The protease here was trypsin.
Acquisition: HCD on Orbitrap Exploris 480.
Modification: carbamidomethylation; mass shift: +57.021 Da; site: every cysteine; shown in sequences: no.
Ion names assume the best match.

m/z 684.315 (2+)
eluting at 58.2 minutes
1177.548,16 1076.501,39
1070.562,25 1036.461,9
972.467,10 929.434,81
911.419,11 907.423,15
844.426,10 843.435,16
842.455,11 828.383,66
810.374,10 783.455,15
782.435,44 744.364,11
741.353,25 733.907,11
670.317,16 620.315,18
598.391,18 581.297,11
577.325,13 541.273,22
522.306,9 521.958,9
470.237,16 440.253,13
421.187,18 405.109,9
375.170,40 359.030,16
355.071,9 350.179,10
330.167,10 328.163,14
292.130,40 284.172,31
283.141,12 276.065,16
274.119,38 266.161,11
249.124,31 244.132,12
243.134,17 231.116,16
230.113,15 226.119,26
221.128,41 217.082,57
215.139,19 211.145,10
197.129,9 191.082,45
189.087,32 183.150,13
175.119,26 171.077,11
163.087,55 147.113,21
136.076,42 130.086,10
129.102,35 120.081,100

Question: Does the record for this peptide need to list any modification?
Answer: Yes, it has carbamylation on the N-terminus.

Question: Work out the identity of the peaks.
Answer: y1 +K at 147.113 | y2 +H at 284.172 | y4 +GE at 470.237 | y5 +A at 541.273 | y6 +E at 670.317 | y7 +A at 741.353 | y8 +S at 828.383 | y9 +T at 929.434 | y10 +F at 1076.501 | y11 +T at 1177.548 | b1 +(carb)-F at 191.082 | b2 +T at 292.130 | y1-H2O at 129.102 | y1-NH3 at 130.086 | y2-H2O at 266.161 | y8-H2O at 810.374 | y9-H2O at 911.419 | b2-H2O at 274.119 | b3-H2O at 421.187 | a1 at 163.087 | TS-H2O internal at 171.077 | TS internal at 189.087 | TF-CO internal at 221.128 | TF internal at 249.124 | immonium F at 120.081

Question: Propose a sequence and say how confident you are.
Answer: (carb)-FTFTSAEAGEHK, 90%

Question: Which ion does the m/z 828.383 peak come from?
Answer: m/z 828.383 is assigned as y8, that is, the last 8 residues (SAEAGEHK), charge 1+.